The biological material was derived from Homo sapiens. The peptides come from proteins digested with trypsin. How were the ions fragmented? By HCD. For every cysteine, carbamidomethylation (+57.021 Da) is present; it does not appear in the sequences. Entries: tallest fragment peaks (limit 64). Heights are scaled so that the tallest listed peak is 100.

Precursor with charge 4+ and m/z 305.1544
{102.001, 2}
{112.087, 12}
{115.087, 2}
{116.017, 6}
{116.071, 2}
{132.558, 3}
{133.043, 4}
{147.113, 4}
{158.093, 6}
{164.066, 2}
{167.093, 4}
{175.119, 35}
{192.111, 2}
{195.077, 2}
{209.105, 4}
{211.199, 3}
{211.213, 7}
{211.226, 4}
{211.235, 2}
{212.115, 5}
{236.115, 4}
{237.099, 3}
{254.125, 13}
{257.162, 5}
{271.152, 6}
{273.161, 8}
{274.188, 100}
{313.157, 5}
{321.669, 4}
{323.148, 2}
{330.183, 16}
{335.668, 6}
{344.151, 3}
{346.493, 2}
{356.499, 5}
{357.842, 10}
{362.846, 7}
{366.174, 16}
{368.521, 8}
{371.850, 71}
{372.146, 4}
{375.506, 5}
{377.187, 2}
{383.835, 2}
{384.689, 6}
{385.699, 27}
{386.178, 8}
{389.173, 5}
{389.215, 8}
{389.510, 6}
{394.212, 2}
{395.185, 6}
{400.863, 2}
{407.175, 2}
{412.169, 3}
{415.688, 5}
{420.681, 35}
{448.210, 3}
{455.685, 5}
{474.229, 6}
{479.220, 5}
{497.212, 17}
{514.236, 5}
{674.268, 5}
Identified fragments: 274.188 y2 | 175.119 y1 | 385.699 y6-NH3++ | 330.183 y5++ | 254.125 b2-NH3 | 112.087 Imm-R-NH3 | 389.215 y3 | 386.178 NRD internal | 273.161 y4++ | 368.521 y8+++ | 474.229 y7++ | 158.093 y1-NH3 | 271.152 b2 | 514.236 QNRD internal | 257.162 y2-NH3 | 133.043 Imm-C(cam) | 321.669 y5-NH3++ | 394.212 y6++
Matches:
1. NRCQNRDVR, 99%
Modified residues: only the fixed ones; Intensity explained: 47%; Species: Homo sapiens; Measured neutral mass: 1216.588 Da